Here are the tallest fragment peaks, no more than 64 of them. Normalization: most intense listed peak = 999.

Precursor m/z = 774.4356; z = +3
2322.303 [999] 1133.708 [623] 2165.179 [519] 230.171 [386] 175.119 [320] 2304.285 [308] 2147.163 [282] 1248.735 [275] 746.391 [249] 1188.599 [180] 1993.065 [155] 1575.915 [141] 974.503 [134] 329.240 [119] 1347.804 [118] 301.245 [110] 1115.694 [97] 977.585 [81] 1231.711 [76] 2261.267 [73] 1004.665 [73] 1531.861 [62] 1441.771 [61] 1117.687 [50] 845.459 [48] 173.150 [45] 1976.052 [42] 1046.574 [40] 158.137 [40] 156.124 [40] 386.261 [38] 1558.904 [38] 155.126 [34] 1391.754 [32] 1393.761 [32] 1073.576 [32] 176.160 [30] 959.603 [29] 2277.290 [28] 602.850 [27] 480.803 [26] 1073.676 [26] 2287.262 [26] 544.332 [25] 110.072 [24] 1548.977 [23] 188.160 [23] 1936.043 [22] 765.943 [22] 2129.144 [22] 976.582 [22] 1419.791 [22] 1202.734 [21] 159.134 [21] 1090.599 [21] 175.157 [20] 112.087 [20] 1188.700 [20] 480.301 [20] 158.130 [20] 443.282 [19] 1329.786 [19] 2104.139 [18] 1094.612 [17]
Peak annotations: 175.119 y1+ +R | 1004.665 y4+ +K[+229.1629]K[+229.1629]D | 1133.708 y5+ +E | 1248.735 y6+ +N[+0.9840] | 1347.804 y7+ +V | 1575.915 y9+ +VE | 1936.043 y13+ | 1993.065 y14+ +G | 329.240 b1+ +[+229.1629]-V | 386.261 b2+ +G | 443.282 b3+ +G | 544.332 b4+ +T | 746.391 b6+ +SD | 845.459 b7+ +V | 974.503 b8+ +E | 1073.576 b9+ +V | 1188.599 b10+ +N[+0.9840] | 1115.694 y5-H2O+ | 1231.711 y6-NH3+ | 1329.786 y7-H2O+ | 1976.052 y14-NH3+ | 301.245 a1+ | 112.087 immonium R-NH3 | 230.171 intact tag
Proposed peptide: [+229.1629]-VGGTSDVEVN[+0.9840]EK[+229.1629]K[+229.1629]DR
Certainty: secure, 99%
Modified residues: a TMT 6/10/11-plex tag on the N-terminus, deamidation on N10, a TMT 6/10/11-plex tag on K12 and a TMT 6/10/11-plex tag on K13
Molecular formula: C90[13C]12H172N23[15N]3O34
Theoretical neutral mass: 2320.2843 Da
Precursor error: +0.3 ppm
Bonds covered: 11 of 14
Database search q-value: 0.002
Organism: Homo sapiens
Measured neutral mass: 2320.285 Da

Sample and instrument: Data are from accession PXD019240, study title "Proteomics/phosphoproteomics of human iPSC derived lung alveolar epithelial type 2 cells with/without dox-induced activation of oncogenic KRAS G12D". Derived from Homo sapiens. Recorded for this sample: strain: iPSC line with NKX2-1 GFP and SFTPC tdTomato reporters; material: iPSC-derived alveolar epithelial type 2 cells; genotype: doxycycline-inducible KRAS G12D in AAVS1; extract: whole proteome; tmt mix: doxycycline vs vehicle. Enzyme: trypsin. The experiment used Q Exactive HF-X as its mass spectrometer. Multiply charged fragments may be listed at their singly charged m/z, since the data were charge-deconvoluted.